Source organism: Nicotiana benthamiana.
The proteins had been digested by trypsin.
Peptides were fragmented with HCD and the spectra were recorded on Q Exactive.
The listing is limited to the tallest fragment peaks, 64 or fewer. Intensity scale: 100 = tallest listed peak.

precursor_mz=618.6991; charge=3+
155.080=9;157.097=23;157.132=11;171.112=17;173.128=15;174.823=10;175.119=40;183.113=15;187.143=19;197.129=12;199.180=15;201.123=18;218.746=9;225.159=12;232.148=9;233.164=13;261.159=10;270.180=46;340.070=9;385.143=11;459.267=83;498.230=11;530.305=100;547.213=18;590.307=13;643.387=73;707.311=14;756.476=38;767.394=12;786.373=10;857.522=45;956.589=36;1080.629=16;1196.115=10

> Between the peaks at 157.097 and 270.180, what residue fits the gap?
They sit 113.083 apart, and that matches leucine or isoleucine (L/I) (residue mass 113.084).

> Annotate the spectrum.
y5 530.31, y4 459.27, y6 643.39, b3 270.18, y8 857.52, y1 175.12, y7 756.48, y9 956.59, b2 157.10, internal-IS 201.12, internal-IS-H2O 183.11, internal-IS-CO 173.13

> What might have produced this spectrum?
* GVLISNNSIVTLIAGVQR [high]

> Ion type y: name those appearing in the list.
y1, y4, y5, y6, y7, y8 and y9.

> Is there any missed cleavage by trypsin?
Missed sites: 0.

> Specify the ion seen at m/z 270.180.
m/z 270.180: b3, the first 3 residues (GVL), charge 1+.